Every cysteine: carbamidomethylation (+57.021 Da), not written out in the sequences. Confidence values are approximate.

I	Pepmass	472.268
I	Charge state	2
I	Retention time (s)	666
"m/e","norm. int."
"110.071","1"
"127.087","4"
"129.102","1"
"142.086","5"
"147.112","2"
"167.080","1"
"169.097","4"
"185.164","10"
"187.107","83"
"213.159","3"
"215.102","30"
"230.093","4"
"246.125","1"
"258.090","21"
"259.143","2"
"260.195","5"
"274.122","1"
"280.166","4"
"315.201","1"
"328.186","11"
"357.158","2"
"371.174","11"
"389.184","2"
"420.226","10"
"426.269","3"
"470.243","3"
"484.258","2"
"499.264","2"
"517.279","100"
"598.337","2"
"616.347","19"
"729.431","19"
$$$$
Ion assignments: 147.11 = y1 +K, 260.20 = y2 +L, 420.23 = y3 +C, 517.28 = y4 +P, 259.14 = y4²⁺, 616.35 = y5 +V, 729.43 = y6 +L, 215.10 = b2 +DV, 328.19 = b3 +L, 129.10 = y1-H2O, 499.26 = y4-H2O, 187.11 = a2, 185.16 = internal VL-CO, 213.16 = internal VL, 230.09 = internal PC-CO, 246.13 = internal CL-CO, 258.09 = internal PC, 274.12 = internal CL, 357.16 = internal VPC, 371.17 = internal PCL, 470.24 = internal LVPC
Candidate: DVLVPCLK
Confidence: 99%
PTMs: only the fixed ones | Chemical formula: C42H74N10O12S | Explained intensity: 92% | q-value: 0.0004 | Observed mass: 942.521 Da

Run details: Protein digestion was performed with trypsin. Measurements were performed with Orbitrap Fusion Lumos as the instrument.